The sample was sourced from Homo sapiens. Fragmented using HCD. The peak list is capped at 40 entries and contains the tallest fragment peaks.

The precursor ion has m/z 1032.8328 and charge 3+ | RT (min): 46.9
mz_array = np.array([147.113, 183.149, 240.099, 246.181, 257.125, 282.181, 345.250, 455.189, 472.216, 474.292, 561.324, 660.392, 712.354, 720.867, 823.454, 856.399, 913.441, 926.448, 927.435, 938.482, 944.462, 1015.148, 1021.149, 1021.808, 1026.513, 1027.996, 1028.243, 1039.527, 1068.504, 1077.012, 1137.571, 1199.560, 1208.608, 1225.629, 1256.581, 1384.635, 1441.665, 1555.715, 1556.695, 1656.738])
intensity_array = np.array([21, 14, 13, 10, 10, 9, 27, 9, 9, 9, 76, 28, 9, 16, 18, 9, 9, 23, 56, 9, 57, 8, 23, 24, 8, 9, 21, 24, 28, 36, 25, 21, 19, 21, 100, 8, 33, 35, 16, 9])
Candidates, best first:
  [Acetyl]-DGEKKC[Carbamidomethyl]LAPIANTTNGQGC[Carbamidomethyl]TDYVSEVVK (95%)
Chemical formula: C129H210N36O48S2 | Theoretical neutral mass: 3095.4540 Da | Mass error: +7.3 ppm | Intensity explained: 67% | Backbone bonds with an ion: 17 of 27 | Source protein: Probable helicase senataxin (SETX, Q7Z333) | Species: Homo sapiens | Neutral mass: 3095.477 Da
Annotation:
y1: 147.113
y2: 246.181
y3: 345.250
y4: 474.292
y5: 561.324
y6: 660.392
y7: 823.454
y8: 938.482
y9: 1039.527
y10: 1199.560
y11: 1256.581
y12: 1384.635
y13: 1441.665
y14: 1555.715
y15: 1656.738
y20^2: 1077.012
b11: 1225.629
b13^2: 720.867
y20-NH3^2: 1068.504
b8-H2O: 926.448
b10-NH3: 1137.571
b11-NH3: 1208.608
b13-NH3^2: 712.354
LAP internal: 282.181